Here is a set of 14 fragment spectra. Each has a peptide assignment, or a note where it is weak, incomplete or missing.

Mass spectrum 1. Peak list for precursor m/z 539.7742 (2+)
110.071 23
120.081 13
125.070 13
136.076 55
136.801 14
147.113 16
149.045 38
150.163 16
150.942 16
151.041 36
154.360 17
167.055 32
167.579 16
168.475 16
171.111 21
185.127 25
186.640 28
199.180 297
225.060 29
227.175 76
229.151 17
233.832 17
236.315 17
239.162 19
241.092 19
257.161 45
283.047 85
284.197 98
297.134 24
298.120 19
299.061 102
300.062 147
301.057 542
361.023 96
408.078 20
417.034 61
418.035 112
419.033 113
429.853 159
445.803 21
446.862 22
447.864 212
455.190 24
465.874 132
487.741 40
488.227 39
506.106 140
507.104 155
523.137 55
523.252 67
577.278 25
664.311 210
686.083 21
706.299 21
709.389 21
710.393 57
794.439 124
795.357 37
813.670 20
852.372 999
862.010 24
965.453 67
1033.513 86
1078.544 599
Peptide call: LLGMSFMNR(+10.01)
Probability correct: 0.99
Ion assignments: 120.081 is immonium F, 185.127 is y1, 199.180 is a2, 227.175 is b2, 284.197 is b3, 577.278 is y4, 664.311 is y5, 795.357 is y6, 852.372 is y7, 965.453 is y8, 1078.544 is parent

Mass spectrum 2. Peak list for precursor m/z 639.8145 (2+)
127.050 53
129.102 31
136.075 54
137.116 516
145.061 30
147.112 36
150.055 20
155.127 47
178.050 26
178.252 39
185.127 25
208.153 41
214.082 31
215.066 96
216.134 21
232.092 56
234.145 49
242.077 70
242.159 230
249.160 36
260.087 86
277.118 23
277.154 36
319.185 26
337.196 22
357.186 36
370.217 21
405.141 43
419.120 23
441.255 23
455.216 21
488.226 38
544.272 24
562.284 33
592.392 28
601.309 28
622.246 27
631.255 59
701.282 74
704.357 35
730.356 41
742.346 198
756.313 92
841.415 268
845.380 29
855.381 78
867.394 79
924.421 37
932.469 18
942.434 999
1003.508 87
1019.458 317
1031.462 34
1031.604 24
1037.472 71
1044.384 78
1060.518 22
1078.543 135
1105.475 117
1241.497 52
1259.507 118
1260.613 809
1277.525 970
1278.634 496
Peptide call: EAK(+8.01)PDELMDSK(+8.01)
Probability correct: 0.99
Ion assignments: 137.116 is y1-H2O, 155.127 is y1, 242.159 is y2, 319.185 is b3-H2O, 337.196 is b3, 357.186 is y3, 455.216 is internal PDEL, 488.226 is y4, 601.309 is y5, 701.282 is internal PDELMD, 730.356 is y6, 845.380 is y7, 924.421 is y8-H2O, 942.434 is y8, 1019.458 is b9-H2O, 1037.472 is b9, 1078.543 is y9

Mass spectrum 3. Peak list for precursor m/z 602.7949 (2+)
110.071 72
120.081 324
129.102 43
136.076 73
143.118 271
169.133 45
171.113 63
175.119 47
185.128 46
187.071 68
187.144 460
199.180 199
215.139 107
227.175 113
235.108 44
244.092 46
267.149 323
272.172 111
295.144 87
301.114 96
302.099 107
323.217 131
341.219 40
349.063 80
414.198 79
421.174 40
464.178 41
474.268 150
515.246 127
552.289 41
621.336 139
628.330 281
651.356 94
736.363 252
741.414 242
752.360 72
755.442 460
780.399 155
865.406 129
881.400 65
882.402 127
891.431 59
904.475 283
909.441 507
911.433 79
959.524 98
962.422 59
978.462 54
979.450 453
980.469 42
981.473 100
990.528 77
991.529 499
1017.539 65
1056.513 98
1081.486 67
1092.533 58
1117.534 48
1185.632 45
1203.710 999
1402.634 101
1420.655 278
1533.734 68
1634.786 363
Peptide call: DGQYLLTGGDR(+10.01)
Probability correct: 0.90
Ion assignments: 136.076 is immonium Y, 185.128 is y1, 301.114 is b3, 414.198 is y4, 464.178 is b4, 515.246 is y5, 628.330 is y6, 741.414 is y7, 904.475 is y8

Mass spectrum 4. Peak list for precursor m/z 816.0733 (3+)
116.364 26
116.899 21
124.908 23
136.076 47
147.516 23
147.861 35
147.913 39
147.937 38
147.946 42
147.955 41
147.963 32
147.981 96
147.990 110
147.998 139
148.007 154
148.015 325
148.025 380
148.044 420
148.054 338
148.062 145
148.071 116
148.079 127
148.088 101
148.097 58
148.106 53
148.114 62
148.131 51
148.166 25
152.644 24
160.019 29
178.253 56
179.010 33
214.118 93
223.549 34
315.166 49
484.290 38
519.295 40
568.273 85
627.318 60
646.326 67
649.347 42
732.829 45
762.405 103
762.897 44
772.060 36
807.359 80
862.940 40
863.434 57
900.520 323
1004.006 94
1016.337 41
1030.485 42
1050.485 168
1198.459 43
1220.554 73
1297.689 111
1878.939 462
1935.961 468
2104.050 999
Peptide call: GGVEPAGPGGGSPEPYHPTLGIYAR(+10.01)
Probability correct: 0.90
Ion assignments: 136.076 is immonium Y, 214.118 is b3, 519.295 is y9²⁺, 568.273 is b7, 649.347 is y11²⁺, 762.405 is y13²⁺, 862.940 is y16²⁺, 900.520 is y8, 1004.006 is y20²⁺, 1297.689 is y11, 1878.939 is y18, 1935.961 is y19, 2104.050 is y21

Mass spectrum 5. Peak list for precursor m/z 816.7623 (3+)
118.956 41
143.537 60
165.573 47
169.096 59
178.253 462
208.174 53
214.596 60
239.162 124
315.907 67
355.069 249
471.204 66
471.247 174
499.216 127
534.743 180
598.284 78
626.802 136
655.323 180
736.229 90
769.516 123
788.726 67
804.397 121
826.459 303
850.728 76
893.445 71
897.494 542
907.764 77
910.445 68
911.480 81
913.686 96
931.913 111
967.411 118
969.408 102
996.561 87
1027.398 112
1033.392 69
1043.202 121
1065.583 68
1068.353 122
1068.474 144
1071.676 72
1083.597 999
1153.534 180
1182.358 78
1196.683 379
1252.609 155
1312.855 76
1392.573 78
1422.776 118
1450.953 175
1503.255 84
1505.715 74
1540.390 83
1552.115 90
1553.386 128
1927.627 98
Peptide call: LAPANGMPTGENVISVAELINAMK(+8.01)
Probability correct: 0.90
Ion assignments: 169.096 is internal AP, 471.204 is internal PANGM, 471.247 is y4, 499.216 is internal PTGEN, 598.284 is internal PTGENV, 655.323 is b7, 826.459 is y7, 897.494 is y8, 910.445 is b10, 996.561 is y9, 1065.583 is y10-H2O, 1083.597 is y10, 1153.534 is b12, 1196.683 is y11, 1252.609 is b13

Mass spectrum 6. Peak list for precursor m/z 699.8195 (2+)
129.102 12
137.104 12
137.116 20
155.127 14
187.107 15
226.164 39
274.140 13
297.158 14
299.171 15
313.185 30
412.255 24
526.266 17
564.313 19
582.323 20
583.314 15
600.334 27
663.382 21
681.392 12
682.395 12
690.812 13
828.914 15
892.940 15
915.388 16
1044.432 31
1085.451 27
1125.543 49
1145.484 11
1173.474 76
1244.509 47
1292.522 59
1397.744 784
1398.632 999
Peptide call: FR(+10.01)PDMEEEEAK(+8.01)
Probability correct: 0.90
Ion assignments: 137.116 is y1-H2O, 155.127 is y1, 226.164 is y2, 297.158 is b2-NH3, 526.266 is b4, 690.812 is parent-H2O²⁺, 915.388 is b7, 1044.432 is b8, 1085.451 is y9, 1145.484 is a9, 1173.474 is b9, 1244.509 is b10, 1398.632 is parent

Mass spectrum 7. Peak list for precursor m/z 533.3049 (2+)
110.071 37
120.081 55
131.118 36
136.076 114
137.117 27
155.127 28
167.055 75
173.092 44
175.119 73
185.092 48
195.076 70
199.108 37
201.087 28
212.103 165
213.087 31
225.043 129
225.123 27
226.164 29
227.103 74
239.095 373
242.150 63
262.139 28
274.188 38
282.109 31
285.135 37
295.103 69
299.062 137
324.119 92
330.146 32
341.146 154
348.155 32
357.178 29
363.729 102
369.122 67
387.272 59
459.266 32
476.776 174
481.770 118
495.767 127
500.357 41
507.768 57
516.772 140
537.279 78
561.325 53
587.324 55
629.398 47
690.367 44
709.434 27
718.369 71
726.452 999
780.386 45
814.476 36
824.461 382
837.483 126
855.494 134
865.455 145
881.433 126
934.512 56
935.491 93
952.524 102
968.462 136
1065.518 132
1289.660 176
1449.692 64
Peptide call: IQDLEQLAK(+8.01)
Probability correct: 0.80
Next best: other (prob. 0.20)
Ion assignments: 137.117 is y1-H2O, 155.127 is y1, 225.123 is b2-NH3, 226.164 is y2, 242.150 is b2, 357.178 is b3, 709.434 is y6, 824.461 is y7, 934.512 is y8-H2O, 935.491 is y8-NH3, 952.524 is y8

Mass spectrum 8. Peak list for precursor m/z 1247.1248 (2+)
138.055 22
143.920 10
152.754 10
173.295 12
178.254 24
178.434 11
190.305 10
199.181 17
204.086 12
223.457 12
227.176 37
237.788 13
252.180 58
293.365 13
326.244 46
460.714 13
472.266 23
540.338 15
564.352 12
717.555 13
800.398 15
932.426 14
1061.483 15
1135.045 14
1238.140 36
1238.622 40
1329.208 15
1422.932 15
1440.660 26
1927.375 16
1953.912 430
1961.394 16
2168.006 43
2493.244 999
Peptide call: ILVVDPVTSEHELTC(+57.02)QAEGYPK(+8.01)
Probability correct: 0.90
Ion assignments: 199.181 is a2, 227.176 is b2, 252.180 is y2, 326.244 is b3, 472.266 is y4, 540.338 is b5, 800.398 is y7, 1061.483 is y9, 1238.622 is parent-NH3²⁺, 1440.660 is y12, 1953.912 is y17, 2168.006 is y19, 2493.244 is parent

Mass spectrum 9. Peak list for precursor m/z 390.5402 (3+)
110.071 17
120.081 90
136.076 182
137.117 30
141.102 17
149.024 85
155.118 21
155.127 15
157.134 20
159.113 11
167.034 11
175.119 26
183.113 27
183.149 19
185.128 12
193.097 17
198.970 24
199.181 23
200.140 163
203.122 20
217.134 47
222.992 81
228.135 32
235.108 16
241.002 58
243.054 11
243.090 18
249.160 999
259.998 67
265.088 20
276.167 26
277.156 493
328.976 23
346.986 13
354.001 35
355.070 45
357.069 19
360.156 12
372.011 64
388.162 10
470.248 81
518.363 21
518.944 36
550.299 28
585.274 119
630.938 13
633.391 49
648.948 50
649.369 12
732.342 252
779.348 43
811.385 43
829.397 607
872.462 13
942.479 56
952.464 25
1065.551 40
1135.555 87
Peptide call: NILPFDH(+57.02)TR
Probability correct: 0.90
Ion assignments: 110.071 is immonium H, 120.081 is immonium F, 175.119 is y1, 200.140 is a2, 228.135 is b2, 276.167 is y2, 360.156 is internal PFD, 470.248 is y3, 585.274 is y4, 732.342 is y5, 811.385 is y6-H2O, 829.397 is y6, 942.479 is y7

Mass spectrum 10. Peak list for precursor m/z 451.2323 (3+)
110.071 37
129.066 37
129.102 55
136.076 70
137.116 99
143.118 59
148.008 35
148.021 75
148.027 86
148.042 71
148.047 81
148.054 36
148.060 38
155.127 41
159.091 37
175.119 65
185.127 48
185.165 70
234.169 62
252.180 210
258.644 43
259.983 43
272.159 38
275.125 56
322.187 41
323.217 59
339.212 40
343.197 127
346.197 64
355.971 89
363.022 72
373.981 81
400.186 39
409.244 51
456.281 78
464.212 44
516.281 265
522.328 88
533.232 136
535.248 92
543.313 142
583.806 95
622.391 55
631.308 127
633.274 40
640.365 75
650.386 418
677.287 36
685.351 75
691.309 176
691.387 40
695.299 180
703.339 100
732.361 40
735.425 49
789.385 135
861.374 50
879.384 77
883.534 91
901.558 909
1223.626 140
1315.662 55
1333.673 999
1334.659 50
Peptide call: QGSGR(+10.01)ESPSLASR(+10.01)
Probability correct: 0.90
Ion assignments: 185.127 is y1, 272.159 is y2, 343.197 is y3, 456.281 is y4, 543.313 is y5, 583.806 is y11²⁺, 640.365 is y6, 695.299 is b7-NH3, 879.384 is b9-NH3, 1223.626 is y12

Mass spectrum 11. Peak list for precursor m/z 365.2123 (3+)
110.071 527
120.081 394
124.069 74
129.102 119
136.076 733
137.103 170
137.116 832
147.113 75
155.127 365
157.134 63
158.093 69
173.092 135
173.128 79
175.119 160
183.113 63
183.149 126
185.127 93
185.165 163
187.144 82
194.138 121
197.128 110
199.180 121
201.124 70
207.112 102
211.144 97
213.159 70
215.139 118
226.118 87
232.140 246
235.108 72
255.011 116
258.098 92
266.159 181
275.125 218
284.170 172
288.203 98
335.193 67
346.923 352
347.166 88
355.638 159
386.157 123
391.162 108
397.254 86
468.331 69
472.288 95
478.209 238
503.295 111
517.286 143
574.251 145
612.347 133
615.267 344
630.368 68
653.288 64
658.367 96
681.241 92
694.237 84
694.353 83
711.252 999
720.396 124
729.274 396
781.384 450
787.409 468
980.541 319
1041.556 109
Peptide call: IGK(+8.01)ENFIEK(+8.01)
Probability correct: 0.99
Ion assignments: 120.081 is immonium F, 137.116 is y1-H2O, 155.127 is y1, 266.159 is y2-H2O, 284.170 is y2, 397.254 is y3, 658.367 is y5, 787.409 is y6, 980.541 is y8

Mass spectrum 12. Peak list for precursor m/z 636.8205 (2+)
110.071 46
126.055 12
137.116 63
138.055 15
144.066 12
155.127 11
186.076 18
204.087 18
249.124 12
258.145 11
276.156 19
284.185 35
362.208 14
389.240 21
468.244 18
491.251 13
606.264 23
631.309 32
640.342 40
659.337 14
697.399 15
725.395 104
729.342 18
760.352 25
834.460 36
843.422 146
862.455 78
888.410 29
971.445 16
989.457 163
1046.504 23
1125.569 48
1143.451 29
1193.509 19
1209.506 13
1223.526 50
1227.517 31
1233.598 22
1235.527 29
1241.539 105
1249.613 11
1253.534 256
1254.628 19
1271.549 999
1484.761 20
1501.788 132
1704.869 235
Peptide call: FK(+8.01)TQEYPEGR(+10.01)
Probability correct: 0.90
Ion assignments: 284.185 is b2, 468.244 is y4, 631.309 is y5, 760.352 is y6, 888.410 is y7, 971.445 is y8-H2O, 989.457 is y8, 1125.569 is y9

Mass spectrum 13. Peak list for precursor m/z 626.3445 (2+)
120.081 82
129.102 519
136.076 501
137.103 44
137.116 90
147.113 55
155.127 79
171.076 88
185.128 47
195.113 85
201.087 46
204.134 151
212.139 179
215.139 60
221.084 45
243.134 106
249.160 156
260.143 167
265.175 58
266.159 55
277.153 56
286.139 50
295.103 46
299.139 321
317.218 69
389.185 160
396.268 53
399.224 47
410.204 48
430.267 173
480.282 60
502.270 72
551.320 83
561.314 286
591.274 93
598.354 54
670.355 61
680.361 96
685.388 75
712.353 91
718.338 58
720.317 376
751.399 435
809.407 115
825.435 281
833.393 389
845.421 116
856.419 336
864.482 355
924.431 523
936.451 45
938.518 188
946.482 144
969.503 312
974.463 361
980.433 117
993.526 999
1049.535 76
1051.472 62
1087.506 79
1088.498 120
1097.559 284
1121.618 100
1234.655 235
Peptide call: R(+10.01)NEFLGELQK(+8.01)
Probability correct: 0.60
Next best: other (prob. 0.40)
Ion assignments: 120.081 is immonium F, 137.116 is y1-H2O, 155.127 is y1, 265.175 is y2-H2O, 266.159 is y2-NH3, 396.268 is y3, 410.204 is b3, 670.355 is b5, 856.419 is b7, 969.503 is b8, 1097.559 is b9

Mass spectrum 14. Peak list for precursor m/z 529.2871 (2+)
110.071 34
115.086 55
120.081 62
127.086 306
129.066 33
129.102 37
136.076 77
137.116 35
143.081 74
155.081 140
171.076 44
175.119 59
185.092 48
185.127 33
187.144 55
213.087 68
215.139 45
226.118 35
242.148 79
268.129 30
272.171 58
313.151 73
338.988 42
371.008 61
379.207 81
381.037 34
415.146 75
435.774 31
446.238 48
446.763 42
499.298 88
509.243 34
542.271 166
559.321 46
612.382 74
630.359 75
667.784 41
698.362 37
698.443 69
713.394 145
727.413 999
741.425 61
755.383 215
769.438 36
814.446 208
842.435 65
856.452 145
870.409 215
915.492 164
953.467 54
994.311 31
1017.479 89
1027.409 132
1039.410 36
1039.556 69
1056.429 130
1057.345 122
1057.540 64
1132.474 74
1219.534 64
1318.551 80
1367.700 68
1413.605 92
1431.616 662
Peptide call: AATSPALFNR(+10.01)
Probability correct: 0.99
Ion assignments: 115.086 is a2, 120.081 is immonium F, 143.081 is b2, 185.127 is y1, 226.118 is b3-H2O, 313.151 is b4-H2O, 446.238 is y3, 559.321 is y4, 630.359 is y5, 727.413 is y6, 814.446 is y7, 915.492 is y8

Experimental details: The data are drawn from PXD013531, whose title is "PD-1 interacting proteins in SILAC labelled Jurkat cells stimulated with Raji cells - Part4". The sample derives from Homo sapiens. The protease used was trypsin. For these measurements the instrument was Orbitrap Fusion Lumos. Fragment peaks have been charge-reduced to 1+ wherever their charge could be determined.